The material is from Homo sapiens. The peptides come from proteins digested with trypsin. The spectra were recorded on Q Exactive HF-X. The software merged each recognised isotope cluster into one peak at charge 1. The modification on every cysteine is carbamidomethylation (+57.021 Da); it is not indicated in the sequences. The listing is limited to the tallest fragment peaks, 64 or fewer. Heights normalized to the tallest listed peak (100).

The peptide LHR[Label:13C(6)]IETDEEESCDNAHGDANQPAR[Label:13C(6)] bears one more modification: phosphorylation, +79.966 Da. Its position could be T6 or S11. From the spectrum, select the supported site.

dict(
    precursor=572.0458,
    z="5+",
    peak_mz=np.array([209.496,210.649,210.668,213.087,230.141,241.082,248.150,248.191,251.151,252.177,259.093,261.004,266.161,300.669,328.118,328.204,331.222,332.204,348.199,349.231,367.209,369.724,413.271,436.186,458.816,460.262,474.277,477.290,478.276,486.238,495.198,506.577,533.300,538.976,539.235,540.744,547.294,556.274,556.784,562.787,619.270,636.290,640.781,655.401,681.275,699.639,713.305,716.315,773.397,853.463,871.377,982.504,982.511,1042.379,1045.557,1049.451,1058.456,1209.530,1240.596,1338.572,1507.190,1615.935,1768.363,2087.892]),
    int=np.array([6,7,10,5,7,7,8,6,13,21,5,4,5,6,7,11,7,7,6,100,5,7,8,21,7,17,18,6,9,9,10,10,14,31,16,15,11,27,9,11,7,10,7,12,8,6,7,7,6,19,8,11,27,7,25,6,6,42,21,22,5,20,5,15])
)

Modification site T6, peptide LHR[Label:13C(6)]IET[Phospho]DEEESCDNAHGDANQPAR[Label:13C(6)]. b(8)^2 at 540.744, b(9) at 1209.530 and b(10) at 1338.572 can be explained by T6 but not by S11.

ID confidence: very high, 99%
Assigned peaks: y(2) +AR[Label:13C(6)] 252.18 | y(3) +P 349.23 | y(4) +Q 477.29 | y(9)^2 486.24 | y(12)^2 +DNA 636.29 | y(13)^2 +C 716.32 | b(2) +LH 251.15 | b(3) +R[Label:13C(6)] 413.27 | b(5) +IE 655.40 | b(5)^2 328.20 | b(8)^2 +T[Phospho]DE 540.74 | b(9) +E 1209.53 | b(10) +E 1338.57 | b(11)^2 +S 713.31 | y(3)-H2O 331.22 | y(3)-NH3 332.20 | y(4)-NH3 460.26 | b(6)-H3PO4^2 369.72 | b(7)-H3PO4 853.46 | b(8)-H3PO4 982.50 | b(9)-H3PO4^2 556.27 | b(10)-H3PO4 1240.60 | int EE-H2O 241.08 | int EE 259.09